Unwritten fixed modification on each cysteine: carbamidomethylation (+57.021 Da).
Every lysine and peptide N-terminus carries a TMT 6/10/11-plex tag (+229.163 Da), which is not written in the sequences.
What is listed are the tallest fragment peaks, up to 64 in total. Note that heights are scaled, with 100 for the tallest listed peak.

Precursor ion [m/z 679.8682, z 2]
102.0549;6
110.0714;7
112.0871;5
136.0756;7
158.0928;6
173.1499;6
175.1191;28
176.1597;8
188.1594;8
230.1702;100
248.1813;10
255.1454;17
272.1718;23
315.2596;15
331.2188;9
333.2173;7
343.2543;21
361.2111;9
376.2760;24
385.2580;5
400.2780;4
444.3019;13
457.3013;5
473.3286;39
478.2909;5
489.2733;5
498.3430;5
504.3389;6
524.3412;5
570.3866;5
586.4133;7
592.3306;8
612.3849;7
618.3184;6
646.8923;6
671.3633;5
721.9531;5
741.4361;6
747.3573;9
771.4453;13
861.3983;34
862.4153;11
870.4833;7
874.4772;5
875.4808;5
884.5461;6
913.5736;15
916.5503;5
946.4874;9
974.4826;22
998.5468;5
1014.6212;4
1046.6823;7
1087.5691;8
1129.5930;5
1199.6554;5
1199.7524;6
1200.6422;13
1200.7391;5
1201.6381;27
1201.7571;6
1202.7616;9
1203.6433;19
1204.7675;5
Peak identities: 102.05 (Imm-E), 112.09 (Imm-R-NH3), 158.09 (y1-NH3+), 175.12 (y1+), 230.17 (intact tag), 255.15 (y2-NH3+), 272.17 (y2+), 333.22 (a1+), 361.21 (b1+), 385.26 (y3+), 489.27 (b2+), 498.34 (y4+), 612.38 (y5+), 618.32 (b3+), 671.36 (precursor-NH3++), 741.44 (y6+), 747.36 (b4+), 861.40 (b5+), 870.48 (y7+), 946.49 (a6+), 974.48 (b6+), 1087.57 (b7+)
Peptide matches: {"MQEENLIPR": "confident, 99%"}
Modifications: only the fixed ones
Molecular formula: C55[13C]4H100N15[15N]O18S
Mass error: -0.6 ppm
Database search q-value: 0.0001
Protein match: Leucine-rich PPR motif-containing protein, mitochondrial (Lrpprc, Q5SGE0)
Position in protein: 980-988
Species: Rattus norvegicus
Order not shown by the fragments: none

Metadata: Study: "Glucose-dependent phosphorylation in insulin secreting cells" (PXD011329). Taxonomy: Rattus norvegicus. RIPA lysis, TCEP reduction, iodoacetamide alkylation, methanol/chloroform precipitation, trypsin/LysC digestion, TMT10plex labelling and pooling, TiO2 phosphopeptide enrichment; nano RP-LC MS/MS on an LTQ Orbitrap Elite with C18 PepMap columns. Sample details: strain: INS-1E; material: cell lysate; medium: Krebs-Ringer bicarbonate HEPES buffer; multiplexed conditions: high glucose 16.7 mM and low glucose 2.5 mM at 5, 30 and 60 min. Peptides were produced with trypsin as the protease. The instrument used was LTQ Orbitrap Elite.